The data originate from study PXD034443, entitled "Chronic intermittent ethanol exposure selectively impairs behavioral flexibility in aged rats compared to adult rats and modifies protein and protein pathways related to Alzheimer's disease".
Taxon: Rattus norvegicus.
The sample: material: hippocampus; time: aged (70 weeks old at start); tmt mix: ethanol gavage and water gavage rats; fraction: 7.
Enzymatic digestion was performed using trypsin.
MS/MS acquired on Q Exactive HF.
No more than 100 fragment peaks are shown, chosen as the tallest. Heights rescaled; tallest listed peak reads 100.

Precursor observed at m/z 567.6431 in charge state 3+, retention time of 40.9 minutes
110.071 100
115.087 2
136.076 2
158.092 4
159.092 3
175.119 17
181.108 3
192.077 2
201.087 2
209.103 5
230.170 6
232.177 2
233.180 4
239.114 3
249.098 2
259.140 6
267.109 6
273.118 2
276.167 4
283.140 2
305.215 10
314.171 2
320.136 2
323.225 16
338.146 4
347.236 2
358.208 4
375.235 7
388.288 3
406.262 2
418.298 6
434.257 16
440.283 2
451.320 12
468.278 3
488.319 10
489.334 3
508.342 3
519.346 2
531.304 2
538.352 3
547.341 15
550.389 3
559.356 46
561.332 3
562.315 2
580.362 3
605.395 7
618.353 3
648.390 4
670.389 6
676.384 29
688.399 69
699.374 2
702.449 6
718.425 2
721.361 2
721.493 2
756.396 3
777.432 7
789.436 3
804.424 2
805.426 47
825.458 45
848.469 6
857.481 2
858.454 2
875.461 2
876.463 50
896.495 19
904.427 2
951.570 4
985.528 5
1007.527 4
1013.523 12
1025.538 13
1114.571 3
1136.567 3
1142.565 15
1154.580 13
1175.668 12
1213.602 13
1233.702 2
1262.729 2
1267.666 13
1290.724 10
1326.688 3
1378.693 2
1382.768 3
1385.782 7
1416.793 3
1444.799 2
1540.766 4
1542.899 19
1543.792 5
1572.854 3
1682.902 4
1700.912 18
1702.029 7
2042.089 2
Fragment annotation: y1+ = 175.119, y2+ = 276.167, y3+ = 375.235, y4+ = 488.319, y5+ = 559.356, y6+ = 688.399, y7+ = 825.458, y8+ = 896.495, y9+ = 1025.538, y10+ = 1154.580, y11+ = 1267.666, b1+ = 434.257, b2+ = 547.341, b3+ = 676.384, b4+ = 805.426, b5+ = 876.463, b6+ = 1013.523, b7+ = 1142.565, b8+ = 1213.602, b9+ = 1326.688, y1-NH3+ = 158.092, y2-NH3+ = 259.140, y3-NH3+ = 358.208, y6-H2O+ = 670.389, y9-H2O+ = 1007.527, y10-H2O+ = 1136.567, b5-H2O+ = 858.454, a1+ = 406.262, a2+ = 519.346, a3+ = 648.390, a4+ = 777.432, a5+ = 848.469, a6+ = 985.528, a7+ = 1114.571, precursor+ = 1700.912, int(AH-CO) = 181.108, int(EA) = 201.087, int(AH) = 209.103, int(HE-CO) = 239.114, int(HE-H2O) = 249.098, int(HE) = 267.109, int(EAI) = 314.171, int(EAH-H2O) = 320.136, int(EAH) = 338.146, imm. H = 110.071, tag ion = 305.215
Assignment: [TMTpro]-ELEEAHEAIVTR
Assignment confidence: confident, 99%
Mods: a TMTpro tag on the N-terminus; Molecular formula: C67[13C]7H122N18[15N]2O25; Mass error: +0.5 ppm; Backbone bonds with an ion: 11 of 11; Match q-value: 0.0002; Taxon: Rattus norvegicus; Order not shown by the fragments: none